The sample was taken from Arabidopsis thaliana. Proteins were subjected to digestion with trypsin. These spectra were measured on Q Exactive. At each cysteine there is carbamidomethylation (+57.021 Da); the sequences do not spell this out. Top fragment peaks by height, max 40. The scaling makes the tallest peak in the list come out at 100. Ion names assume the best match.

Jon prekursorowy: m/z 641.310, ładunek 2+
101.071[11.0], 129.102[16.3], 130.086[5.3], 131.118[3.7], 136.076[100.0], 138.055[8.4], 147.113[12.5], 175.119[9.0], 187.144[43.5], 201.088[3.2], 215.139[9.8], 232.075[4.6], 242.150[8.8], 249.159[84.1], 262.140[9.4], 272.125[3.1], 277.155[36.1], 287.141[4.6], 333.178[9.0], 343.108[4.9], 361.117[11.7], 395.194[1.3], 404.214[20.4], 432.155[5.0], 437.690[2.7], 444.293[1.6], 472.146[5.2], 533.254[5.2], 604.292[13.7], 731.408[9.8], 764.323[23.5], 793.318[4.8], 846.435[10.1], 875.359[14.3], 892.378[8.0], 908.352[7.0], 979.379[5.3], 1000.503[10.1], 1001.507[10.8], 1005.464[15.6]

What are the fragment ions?
* 147.11 = y1 +K
* 262.14 = y2 +D
* 333.18 = y3 +A
* 404.21 = y4 +A
* 533.25 = y5 +E
* 604.29 = y6 +A
* 764.32 = y7 +C
* 892.38 = y8 +Q
* 1005.46 = y9 +L
* 277.16 = b2 +LY
* 129.10 = y1-H2O
* 130.09 = y1-NH3
* 875.36 = y8-NH3
* 437.69 = y8-H2O(2+)
* 249.16 = a2
* 201.09 = int AE
* 232.08 = int CA
* 242.15 = int LQ
* 272.13 = int AEA
* 343.11 = int CAE-H2O
* 361.12 = int CAE
* 432.16 = int CAEA
* 101.07 = imm(Q)
* 136.08 = imm(Y)

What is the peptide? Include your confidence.
LYLQCAEAADK
Conf.: very high
Close rivals: none

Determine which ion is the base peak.
m/z 136.076: imm(Y), the immonium ion of tyrosine.

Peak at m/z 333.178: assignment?
The ion at m/z 333.178 is y3, corresponding to the last 3 residues (ADK), charge 1+.

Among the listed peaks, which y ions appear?
y1, y2, y3, y4, y5, y6, y7, y8 and y9.